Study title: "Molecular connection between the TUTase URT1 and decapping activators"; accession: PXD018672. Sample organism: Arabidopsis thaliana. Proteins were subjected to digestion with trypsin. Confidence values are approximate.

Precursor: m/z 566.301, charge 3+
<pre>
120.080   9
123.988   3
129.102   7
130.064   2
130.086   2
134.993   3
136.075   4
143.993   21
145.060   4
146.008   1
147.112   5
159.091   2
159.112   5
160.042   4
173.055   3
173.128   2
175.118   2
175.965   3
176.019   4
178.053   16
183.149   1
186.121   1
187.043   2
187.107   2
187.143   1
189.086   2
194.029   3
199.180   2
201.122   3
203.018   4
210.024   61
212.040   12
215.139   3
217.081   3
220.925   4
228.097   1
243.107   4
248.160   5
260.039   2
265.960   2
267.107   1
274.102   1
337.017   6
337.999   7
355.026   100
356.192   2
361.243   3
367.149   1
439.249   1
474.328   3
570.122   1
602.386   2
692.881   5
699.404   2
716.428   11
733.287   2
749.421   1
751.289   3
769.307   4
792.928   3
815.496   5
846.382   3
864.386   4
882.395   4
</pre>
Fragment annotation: 147.11: y1 +K | 248.16: y2 +T | 361.24: y3 +L | 474.33: y4 +L | 602.39: y5 +Q | 716.43: y6 +N | 815.50: y7 +V | 173.06: b2 +DG | 274.10: b3 +T | 769.31: b8 | 882.40: b9 +I | 129.10: y1-H2O | 130.09: y1-NH3 | 699.40: y6-NH3 | 864.39: b9-H2O | 145.06: a2
Top candidate: DGTGVHDSIVNQLLTK
P(correct): 99%
Elemental formula: C72H121N21O26
Calculated mass: 1695.8792 Da
Bonds covered: 10 of 15
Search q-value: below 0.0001
Neutral mass: 1695.881 Da